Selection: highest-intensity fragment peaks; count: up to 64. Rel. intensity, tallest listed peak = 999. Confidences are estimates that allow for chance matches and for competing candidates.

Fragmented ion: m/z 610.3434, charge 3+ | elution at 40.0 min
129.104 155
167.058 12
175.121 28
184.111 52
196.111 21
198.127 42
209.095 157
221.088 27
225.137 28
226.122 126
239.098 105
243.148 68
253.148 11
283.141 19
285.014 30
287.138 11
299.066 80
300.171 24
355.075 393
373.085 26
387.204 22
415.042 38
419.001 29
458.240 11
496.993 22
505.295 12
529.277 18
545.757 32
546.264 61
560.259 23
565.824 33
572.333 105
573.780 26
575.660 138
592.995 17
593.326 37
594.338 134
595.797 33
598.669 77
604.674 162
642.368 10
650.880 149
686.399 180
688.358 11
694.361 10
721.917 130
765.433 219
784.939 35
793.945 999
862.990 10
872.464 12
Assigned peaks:
- 175.121: y1
- 225.137: b2-H2O
- 226.122: b2-NH3
- 243.148: b2
- 253.148: y4^2
- 283.141: b3-NH3
- 287.138: internal-GSAA
- 300.171: b3
- 387.204: b4
- 458.240: b5
- 505.295: y4
- 529.277: b6
- 565.824: y11^2
- 572.333: y18^3
- 594.338: y12^2
- 604.674: p-NH3^3
- 642.368: b7
- 650.880: y13^2
- 686.399: y14^2
- 721.917: y15^2
- 765.433: y16^2
- 784.939: y17-H2O^2
- 793.945: y17^2
- 872.464: y8-NH3
Hits:
- NKGSAALGGALALAERSSR: near certain
Chemical formula: C75H133N27O26 | Calculated mass: 1827.9915 Da | Mass error: +9.2 ppm | Explained intensity: 60% | Protein match: Mitotic-spindle organizing protein 2B (MZT2B, Q6NZ67) | Protein positions: 109-127 | Order not fixed by the main ion series: G9-E15, R16-S18

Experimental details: The sample was taken from Homo sapiens. Cleaved with trypsin. Acquired with HCD fragmentation.